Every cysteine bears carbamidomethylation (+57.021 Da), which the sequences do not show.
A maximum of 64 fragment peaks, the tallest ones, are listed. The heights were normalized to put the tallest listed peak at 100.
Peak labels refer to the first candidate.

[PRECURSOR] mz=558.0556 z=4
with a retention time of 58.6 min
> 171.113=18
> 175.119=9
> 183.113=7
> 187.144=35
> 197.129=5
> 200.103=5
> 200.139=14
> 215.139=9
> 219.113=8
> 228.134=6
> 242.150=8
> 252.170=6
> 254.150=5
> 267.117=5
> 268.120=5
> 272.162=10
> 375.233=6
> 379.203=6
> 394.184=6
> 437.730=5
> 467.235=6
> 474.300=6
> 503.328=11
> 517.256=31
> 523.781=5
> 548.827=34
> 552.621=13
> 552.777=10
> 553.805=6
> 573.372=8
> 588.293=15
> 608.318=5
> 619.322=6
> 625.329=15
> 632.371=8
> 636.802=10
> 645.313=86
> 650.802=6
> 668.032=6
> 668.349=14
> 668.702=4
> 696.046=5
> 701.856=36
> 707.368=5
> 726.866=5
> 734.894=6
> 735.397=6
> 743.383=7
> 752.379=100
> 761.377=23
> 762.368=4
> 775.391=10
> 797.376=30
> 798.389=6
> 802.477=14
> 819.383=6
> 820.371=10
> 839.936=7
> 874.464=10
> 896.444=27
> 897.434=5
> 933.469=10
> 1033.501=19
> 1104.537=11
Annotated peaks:
ion	m/z
a2+	200.139
b2+	228.134
y4++	252.170
y8++	467.235
y4+	503.328
y13+++	517.256
y9++	523.781
parent-NH3++++	553.805
y16+++	625.329
y5+	632.371
y17+++	668.032
y12++	726.866
b13++	734.894
b13++ iso1	735.397
y13++	775.391
y8+	933.469
Interpretation: NLKPVKPMQFLGDEETVRK [secure]
Mods: none | Molecular formula: C99H165N27O29S | Theoretical neutral mass: 2228.1987 Da | Intensity explained: 18% | Residues the ladder does not order: N1-L2, P4-K6, M8-F10, G12-D13, T16-K19
Likely co-fragmented peptide: QAITQVVISR (2+), giving y1+ 175.119, b2+ 200.103, y3+ 375.233, y4+ 474.300, y5+ 573.372, y7+ 802.477

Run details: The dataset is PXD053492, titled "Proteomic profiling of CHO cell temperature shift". Organism(s): Cricetulus griseus. The sample: strain: CHO-K1 (monoclonal antibody producing); material: cells; medium: SFM-II; treatment: temperature shift to 31 °C. The proteins underwent trypsin digestion. Instrument: Orbitrap Eclipse (fragmentation by HCD).